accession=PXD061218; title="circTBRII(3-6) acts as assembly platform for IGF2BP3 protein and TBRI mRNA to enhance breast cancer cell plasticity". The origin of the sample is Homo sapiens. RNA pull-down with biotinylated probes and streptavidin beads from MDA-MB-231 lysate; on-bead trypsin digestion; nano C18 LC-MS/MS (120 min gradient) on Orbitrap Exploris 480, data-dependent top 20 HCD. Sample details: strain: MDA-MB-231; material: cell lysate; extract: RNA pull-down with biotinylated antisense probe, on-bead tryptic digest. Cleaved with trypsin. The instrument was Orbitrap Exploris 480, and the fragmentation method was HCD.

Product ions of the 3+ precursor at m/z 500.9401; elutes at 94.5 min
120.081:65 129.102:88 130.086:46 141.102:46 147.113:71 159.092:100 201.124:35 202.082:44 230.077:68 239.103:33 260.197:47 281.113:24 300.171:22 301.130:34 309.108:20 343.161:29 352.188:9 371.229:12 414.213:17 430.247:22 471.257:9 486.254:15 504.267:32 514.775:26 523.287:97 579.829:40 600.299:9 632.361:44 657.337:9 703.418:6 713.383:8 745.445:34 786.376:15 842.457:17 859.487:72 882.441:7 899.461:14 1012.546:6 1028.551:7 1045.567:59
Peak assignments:
129.102 y1-H2O
130.086 y1-NH3
147.113 y1
159.092 imm(W)
202.082 a2
230.077 b2
260.197 y2
300.171 internal IW
301.130 internal WN
343.161 b3
371.229 y3-H2O
414.213 internal IWN
430.247 y7^2
471.257 internal NIKD
486.254 y4-H2O
504.267 y4
514.775 y8-NH3^2
523.287 y8^2
579.829 y9^2
632.361 y5
745.445 y6
842.457 y7-NH3
859.487 y7
1045.567 y8
Assignment: NDLIWNIKDELK - 99%
Calculated mass: 1499.7984 Da
Precursor error: +0.1 ppm
Bonds covered: 9 of 11
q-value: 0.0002
Cleavage: one end was not made by the enzyme